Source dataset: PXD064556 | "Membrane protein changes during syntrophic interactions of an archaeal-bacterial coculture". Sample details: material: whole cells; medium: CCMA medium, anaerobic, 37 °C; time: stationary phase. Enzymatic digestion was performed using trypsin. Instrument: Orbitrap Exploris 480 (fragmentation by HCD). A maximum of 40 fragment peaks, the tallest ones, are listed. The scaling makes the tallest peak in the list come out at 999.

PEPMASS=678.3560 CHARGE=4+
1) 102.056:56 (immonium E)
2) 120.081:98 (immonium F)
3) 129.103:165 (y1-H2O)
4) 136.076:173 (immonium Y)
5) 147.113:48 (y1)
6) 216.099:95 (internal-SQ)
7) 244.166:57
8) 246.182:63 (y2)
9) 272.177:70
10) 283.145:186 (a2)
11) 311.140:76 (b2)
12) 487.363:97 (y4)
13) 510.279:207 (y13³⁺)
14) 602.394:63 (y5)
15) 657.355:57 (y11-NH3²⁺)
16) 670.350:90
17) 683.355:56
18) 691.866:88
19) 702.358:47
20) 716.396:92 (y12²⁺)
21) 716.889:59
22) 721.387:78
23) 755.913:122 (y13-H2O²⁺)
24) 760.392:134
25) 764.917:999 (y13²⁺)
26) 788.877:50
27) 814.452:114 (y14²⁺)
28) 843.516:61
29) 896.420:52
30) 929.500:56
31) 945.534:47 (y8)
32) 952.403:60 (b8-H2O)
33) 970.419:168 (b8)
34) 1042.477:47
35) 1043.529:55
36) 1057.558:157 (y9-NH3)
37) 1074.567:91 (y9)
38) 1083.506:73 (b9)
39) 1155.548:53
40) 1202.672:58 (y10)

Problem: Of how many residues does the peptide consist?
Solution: 23 residues in total.

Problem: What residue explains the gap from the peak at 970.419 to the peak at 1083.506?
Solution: The distance between the peaks is 113.087, which fits the residue mass of leucine or isoleucine (L/I), 113.084.

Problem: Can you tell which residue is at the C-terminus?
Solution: Lysine [K].

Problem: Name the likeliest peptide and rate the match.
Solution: YFSQVDTELVPTQKEDEVDLKVK
Estimated probability: 99%

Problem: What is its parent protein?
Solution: Outer membrane protein assembly factor BamA (bamA, Q729H8, Nitratidesulfovibrio vulgaris), residues 433 to 455.